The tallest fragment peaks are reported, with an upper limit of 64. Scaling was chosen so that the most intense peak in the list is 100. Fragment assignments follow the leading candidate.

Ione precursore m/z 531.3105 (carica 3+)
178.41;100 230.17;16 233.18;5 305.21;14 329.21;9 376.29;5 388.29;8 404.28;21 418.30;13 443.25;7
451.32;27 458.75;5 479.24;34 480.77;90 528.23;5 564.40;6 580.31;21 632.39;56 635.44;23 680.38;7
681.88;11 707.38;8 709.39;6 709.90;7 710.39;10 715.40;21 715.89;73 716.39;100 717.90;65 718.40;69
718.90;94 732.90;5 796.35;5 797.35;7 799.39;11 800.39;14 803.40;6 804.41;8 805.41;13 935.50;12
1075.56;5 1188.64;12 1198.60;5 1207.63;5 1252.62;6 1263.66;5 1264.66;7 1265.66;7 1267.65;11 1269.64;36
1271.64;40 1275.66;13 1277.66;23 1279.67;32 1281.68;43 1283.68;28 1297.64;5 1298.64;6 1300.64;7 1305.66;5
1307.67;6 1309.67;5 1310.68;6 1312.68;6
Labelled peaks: 305.21: tag ion; 376.29: a1; 404.28: b1; 451.32: y1; 480.77: y6(2+); 564.40: y2; 632.39: b3; 635.44: y3; 1075.56: y7; 1188.64: y8
Assignment: [TMTpro]-VLDTSDALK[TMTpro] with a sodium ion in place of a proton (+21.982 Da); the site is not settled (0.90)
From protein: Dual E2 ubiquitin-conjugating enzyme/E3 ubiquitin-protein ligase BIRC6 (BIRC6, Q9NR09) | Position in protein: 3088-3096

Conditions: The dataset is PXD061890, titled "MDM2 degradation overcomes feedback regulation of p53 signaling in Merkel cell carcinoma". Source organism: Homo sapiens. The peptides come from proteins digested with trypsin. Fragmentation: HCD; instrument: Orbitrap Fusion Lumos.